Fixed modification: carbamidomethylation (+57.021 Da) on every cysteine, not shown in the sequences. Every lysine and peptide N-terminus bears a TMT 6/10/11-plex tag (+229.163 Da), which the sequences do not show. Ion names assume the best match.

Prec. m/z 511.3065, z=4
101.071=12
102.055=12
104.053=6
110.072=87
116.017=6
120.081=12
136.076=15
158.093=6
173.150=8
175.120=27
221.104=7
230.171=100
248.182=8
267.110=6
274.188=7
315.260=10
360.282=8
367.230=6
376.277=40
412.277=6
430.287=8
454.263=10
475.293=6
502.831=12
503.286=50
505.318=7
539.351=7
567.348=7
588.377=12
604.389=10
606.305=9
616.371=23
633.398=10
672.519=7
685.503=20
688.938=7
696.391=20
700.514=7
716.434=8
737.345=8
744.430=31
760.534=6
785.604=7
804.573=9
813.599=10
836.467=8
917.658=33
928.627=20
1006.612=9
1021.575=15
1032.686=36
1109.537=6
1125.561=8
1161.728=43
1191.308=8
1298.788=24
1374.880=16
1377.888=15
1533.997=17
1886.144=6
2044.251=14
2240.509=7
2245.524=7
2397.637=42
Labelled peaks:
376.277  y1 +K
804.573  y3 +AK
917.658  y4 +L
1032.686  y5 +D
1161.728  y6 +E
1298.788  y7 +H
503.286  b2 +LC
616.371  b3 +L
744.430  b4 +Q
1125.561  b7 +HED
315.260  a1
475.293  a2
588.377  a3
716.434  a4
101.071  immonium Q
102.055  immonium E
110.072  immonium H
230.171  tag ion
Peptide call: LCLQHEDLAKK (0.99)
Backbone bonds with an ion: 8 of 10 | Protein match: Condensin-2 complex subunit D3 (NCAPD3, P42695) | Position in protein: 930-940 | Precursor neutral mass: 2041.197 Da | Order not fixed by the main ion series: L1-C2, A9-K10

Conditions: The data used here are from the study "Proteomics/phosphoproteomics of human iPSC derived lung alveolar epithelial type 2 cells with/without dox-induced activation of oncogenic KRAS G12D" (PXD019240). Sampled organism(s): Homo sapiens. Sample details: strain: iPSC line with NKX2-1 GFP and SFTPC tdTomato reporters; material: iPSC-derived alveolar epithelial type 2 cells; genotype: doxycycline-inducible KRAS G12D in AAVS1; extract: whole proteome; tmt mix: doxycycline vs vehicle. Protease used: trypsin. Spectra from Q Exactive HF-X. Fragments with a clear isotope pattern were recalculated as singly charged ions.